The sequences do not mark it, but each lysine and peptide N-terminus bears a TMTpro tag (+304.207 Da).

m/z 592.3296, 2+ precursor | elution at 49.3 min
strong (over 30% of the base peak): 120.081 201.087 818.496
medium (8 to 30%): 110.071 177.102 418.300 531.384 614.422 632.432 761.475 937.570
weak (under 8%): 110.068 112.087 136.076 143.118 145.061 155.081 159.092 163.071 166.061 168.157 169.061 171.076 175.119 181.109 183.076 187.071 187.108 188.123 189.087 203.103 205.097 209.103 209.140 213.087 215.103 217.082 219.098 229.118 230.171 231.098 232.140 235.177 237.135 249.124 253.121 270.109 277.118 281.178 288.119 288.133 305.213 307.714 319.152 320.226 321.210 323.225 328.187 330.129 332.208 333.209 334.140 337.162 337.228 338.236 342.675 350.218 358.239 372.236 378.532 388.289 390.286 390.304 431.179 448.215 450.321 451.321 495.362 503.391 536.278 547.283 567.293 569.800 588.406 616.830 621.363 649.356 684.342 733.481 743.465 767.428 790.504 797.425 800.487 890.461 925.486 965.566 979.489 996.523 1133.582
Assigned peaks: y2 (219.098), b1 (418.300), b2 (531.384), b3 (632.432), b4 (761.475), b5 (818.496), b6 (965.566), y2-H2O (201.087), b3-H2O (614.422), b4-H2O (743.465), b5-H2O (800.487), a1 (390.304), a2 (503.391), a4 (733.481), a5 (790.504), a6 (937.570), internal-EG-H2O (169.061), internal-GF-CO (177.102), internal-EG (187.071), internal-TE-CO (203.103), internal-GF (205.097), internal-TE-H2O (213.087), internal-TE (231.098), internal-FE-CO (249.124), internal-TEG-H2O (270.109), internal-FE (277.118), internal-TEG (288.119), internal-EGF (334.140), immonium F (120.081), intact tag (305.213)
Assignment: IITEGFEA
Match confidence: 98%
Modified residues: only the fixed ones | Chemical formula: C48[13C]7H87N9[15N]2O17 | Monoisotopic mass: 1182.6457 Da | Precursor mass error: -0.9 ppm | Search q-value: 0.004 | Species: Mus musculus | Neutral mass: 1182.645 Da | Peptide ends: one end was not made by the enzyme

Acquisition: Species sampled: Mus musculus. The sample: extract: streptavidin-enriched biotinylated proteins; fraction: fraction 3. Peptides were produced with trypsin as the protease. Fragmentation was carried out by HCD.